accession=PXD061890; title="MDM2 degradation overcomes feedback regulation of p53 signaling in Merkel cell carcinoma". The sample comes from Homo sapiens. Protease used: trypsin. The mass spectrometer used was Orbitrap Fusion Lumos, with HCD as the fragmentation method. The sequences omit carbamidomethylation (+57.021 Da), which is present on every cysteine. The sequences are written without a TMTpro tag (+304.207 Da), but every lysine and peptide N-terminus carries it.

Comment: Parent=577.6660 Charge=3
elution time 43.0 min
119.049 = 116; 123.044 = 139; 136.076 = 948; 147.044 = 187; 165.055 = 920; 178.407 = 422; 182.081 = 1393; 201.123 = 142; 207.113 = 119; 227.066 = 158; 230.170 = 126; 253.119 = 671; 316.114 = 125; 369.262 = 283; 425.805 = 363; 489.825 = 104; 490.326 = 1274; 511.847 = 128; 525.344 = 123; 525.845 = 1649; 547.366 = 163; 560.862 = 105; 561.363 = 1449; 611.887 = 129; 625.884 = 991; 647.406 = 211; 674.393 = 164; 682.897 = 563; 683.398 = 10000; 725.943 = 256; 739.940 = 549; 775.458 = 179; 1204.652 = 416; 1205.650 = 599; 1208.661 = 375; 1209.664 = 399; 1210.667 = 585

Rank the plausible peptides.
KLEAAEDIAY
Estimated confidence: 99%

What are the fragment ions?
{"182.081": "y(1)", "253.119": "y(2)", "369.262": "b(1)++", "425.805": "b(2)++", "490.326": "b(3)++", "525.845": "b(4)++", "561.363": "b(5)++", "625.884": "b(6)++", "683.398": "b(7)++", "739.940": "b(8)++", "775.458": "b(9)++", "674.393": "b(7)-H2O++", "316.114": "internal-AED", "136.076": "imm Y"}

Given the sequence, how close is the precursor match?
Computed m/z 577.6655, giving +0.8 ppm error.

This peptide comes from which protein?
Prohibitin 1 (PHB1, P35232), residues 240 to 249.